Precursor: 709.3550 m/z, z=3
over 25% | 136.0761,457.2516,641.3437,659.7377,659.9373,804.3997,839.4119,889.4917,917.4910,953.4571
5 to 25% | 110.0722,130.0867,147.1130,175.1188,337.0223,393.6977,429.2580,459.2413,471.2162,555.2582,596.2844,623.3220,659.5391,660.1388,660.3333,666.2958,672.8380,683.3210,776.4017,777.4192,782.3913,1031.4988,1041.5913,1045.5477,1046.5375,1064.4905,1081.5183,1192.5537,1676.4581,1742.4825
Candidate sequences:
* RTQAPSYLQQNGVQNYMK (almost certain, 99%)
PTMs: none; Mass error: +2.7 ppm; Explained intensity: 72%; From protein: Cullin-5 (CUL5, Q93034); Species: Homo sapiens
Annotation: [(130.0867, "y1-NH3"), (136.0761, "imm(Y)"), (147.1130, "y1"), (393.6977, "b7-H2O²⁺"), (429.2580, "a4"), (457.2516, "b4"), (459.2413, "b8²⁺"), (555.2582, "y4"), (623.3220, "b6-H2O"), (641.3437, "b6"), (666.2958, "y5-NH3"), (672.8380, "b12²⁺"), (683.3210, "y5"), (782.3913, "y6"), (804.3997, "b7"), (839.4119, "y7"), (889.4917, "a8"), (917.4910, "b8"), (953.4571, "y8"), (1045.5477, "b9"), (1064.4905, "y9-NH3"), (1081.5183, "y9"), (1192.5537, "y10-NH3")]

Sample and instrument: Source organism: Homo sapiens. Fragmentation | HCD.